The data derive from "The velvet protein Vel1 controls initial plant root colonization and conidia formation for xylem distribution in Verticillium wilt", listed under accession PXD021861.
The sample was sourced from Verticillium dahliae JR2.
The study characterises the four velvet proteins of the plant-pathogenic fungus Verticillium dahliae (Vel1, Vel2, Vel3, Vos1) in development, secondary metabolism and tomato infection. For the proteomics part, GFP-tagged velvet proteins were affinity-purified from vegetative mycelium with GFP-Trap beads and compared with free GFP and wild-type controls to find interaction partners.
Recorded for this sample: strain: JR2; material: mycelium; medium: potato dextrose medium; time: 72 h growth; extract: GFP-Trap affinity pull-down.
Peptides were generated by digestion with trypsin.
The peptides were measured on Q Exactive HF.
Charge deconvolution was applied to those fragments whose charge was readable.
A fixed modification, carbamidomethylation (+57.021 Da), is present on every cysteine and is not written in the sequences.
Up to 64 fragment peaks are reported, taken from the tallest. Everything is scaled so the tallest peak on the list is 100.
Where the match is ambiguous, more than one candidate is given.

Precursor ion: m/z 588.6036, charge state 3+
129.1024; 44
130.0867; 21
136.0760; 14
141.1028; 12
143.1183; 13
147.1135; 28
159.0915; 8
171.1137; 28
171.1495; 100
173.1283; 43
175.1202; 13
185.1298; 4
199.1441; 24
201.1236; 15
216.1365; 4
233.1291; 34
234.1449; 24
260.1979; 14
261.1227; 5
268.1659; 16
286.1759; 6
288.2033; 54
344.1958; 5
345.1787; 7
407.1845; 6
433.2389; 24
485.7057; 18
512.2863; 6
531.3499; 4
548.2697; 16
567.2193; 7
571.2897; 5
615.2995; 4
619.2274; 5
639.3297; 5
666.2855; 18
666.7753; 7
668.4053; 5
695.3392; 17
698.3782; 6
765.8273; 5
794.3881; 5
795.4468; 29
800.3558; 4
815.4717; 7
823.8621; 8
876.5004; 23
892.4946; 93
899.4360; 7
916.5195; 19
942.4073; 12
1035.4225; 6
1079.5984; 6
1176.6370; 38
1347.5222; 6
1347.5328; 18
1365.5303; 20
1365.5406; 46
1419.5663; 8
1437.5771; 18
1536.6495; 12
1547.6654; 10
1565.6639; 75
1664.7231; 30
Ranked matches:
1. VVSIPCFEVFDAQSK with a calcium ion in place of two protons (+37.947 Da); the site is not settled 90%
Source protein: Transketolase (BJF96_g2608, A0A2J8FS45)
What each peak is:
147.1135 y1
234.1449 y2
433.2389 y4
548.2697 y5
695.3392 y6
1365.5406 y11
1565.6639 y13
1664.7231 y14
199.1441 b2
286.1759 b3
129.1024 y1-H2O
130.0867 y1-NH3
216.1365 y2-H2O
344.1958 y3-H2O
345.1787 y3-NH3
1347.5328 y11-H2O
1547.6654 y13-H2O
823.8621 y14-H2O 2+
268.1659 b3-H2O
171.1495 a2
173.1283 internal SI-CO
201.1236 internal SI